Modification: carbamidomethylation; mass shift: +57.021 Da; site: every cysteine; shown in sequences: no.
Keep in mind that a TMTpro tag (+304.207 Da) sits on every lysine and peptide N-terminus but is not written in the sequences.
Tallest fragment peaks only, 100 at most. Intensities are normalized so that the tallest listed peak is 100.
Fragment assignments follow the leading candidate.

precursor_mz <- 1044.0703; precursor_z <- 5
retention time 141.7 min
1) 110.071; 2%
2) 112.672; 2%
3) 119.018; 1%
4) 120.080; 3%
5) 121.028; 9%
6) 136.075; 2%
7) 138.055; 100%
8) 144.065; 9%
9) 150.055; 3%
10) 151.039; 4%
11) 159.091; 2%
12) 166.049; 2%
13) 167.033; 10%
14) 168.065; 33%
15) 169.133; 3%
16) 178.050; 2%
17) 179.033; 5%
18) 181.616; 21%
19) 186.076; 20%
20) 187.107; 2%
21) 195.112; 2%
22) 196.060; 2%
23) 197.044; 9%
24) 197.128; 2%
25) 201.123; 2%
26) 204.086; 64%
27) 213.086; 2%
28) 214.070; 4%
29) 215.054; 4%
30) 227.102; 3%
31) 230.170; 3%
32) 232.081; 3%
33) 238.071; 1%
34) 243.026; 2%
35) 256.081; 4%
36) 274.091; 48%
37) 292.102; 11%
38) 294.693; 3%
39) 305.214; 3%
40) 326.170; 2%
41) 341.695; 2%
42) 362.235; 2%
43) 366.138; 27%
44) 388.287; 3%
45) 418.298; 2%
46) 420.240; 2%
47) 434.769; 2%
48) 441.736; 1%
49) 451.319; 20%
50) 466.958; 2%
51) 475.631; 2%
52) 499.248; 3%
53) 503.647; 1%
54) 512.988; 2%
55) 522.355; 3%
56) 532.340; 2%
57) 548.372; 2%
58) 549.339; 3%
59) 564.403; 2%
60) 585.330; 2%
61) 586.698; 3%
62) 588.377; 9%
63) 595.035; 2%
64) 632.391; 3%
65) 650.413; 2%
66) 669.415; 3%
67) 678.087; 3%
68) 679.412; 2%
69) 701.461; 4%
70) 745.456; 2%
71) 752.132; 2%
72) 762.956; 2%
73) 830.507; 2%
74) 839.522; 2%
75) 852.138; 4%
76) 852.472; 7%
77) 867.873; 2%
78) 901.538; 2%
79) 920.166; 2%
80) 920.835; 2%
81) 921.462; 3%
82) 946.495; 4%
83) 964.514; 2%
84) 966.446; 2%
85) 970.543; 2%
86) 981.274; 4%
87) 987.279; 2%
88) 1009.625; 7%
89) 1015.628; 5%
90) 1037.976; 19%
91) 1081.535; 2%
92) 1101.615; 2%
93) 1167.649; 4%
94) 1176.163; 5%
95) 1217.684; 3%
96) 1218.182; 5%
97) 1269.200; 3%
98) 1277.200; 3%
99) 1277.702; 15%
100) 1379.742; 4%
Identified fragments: -
Possible sequences: no confident match

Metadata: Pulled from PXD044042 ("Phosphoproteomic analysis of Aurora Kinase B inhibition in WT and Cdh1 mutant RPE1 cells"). Sample source (organism): Homo sapiens. Experimental condition: strain: RPE1; material: cells; tmt mix: wild type and Cdh1 mutant, barasertib and untreated. The proteins had been digested by trypsin. Peptides were fragmented with HCD and the spectra were recorded on Orbitrap Eclipse.